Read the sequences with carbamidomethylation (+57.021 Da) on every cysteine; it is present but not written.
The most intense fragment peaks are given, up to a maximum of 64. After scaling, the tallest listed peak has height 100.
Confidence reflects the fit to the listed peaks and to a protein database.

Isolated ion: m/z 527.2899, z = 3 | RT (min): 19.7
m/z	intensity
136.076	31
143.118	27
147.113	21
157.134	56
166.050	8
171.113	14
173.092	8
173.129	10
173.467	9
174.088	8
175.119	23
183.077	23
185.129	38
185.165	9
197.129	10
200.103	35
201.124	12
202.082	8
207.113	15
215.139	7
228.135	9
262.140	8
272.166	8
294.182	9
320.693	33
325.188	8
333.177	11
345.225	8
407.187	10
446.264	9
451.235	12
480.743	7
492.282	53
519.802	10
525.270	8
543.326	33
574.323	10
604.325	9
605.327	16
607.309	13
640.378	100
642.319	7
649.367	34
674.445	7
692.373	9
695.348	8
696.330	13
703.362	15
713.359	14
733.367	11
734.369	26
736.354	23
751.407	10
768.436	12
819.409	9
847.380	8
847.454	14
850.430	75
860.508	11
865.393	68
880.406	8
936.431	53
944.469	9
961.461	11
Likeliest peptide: AVNQQTAVQPPATVR
Probability: 0.99
Lower-ranked matches: none
Modifications: none
Chemical formula: C67H114N22O22
Monoisotopic mass: 1578.8478 Da
Precursor mass error: +0.0 ppm
Bonds covered: 7 of 14
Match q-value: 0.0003
Order not shown by the fragments: A1-V2, N3-T6, P11-V14
Peak identities:
175.12	y1
543.33	y5
272.17	y5²⁺
640.38	y6
320.69	y6²⁺
768.44	y7
171.11	b2
642.32	b6
713.36	b7
751.41	y7-NH3
695.35	b7-H2O
696.33	b7-NH3
143.12	a2
325.19	int VQP

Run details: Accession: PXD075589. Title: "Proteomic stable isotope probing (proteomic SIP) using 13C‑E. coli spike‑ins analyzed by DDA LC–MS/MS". Experimental condition: organism: mouse gut microbiome with Escherichia coli spike-in; material: feces peptides spiked with E. coli peptides; treatment: 13C-labeled E. coli peptide spike-in; dose: 2 atom% 13C. Proteins were cut into peptides with trypsin. The fragmentation method was HCD, and the measurements were made on Orbitrap Fusion.